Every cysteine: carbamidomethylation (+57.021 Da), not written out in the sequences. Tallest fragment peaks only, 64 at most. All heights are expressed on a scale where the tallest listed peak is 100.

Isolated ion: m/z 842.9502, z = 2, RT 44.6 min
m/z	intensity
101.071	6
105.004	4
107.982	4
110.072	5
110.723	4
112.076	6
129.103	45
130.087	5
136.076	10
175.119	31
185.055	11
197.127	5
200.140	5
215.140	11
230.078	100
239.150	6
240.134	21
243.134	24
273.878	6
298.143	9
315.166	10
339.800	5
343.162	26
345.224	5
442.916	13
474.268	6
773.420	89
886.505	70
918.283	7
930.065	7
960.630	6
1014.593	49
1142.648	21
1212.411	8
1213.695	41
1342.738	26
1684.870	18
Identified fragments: 175.119: y1, 345.224: y3, 474.268: y4, 773.420: y7, 886.505: y8, 1014.593: y9, 1142.648: y10, 1213.695: y11, 1342.738: y12, 230.078: b2, 343.162: b3, 315.166: a3, 215.140: int LE-CO, 243.134: int LE, 101.071: imm. Q
Candidate sequences:
1. DNLEAQKIGLEEAVR, probability 99%
Modifications: none
Chemical formula: C71H121N21O26
Matched intensity: 71%
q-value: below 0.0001
Neutral mass: 1683.886 Da
Residues the ladder does not order: D1-N2, G9-E11, A13-V14

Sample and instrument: Recorded for this sample: material: cell pellet. The enzyme used for digestion was trypsin. Instrument for these spectra: Q Exactive.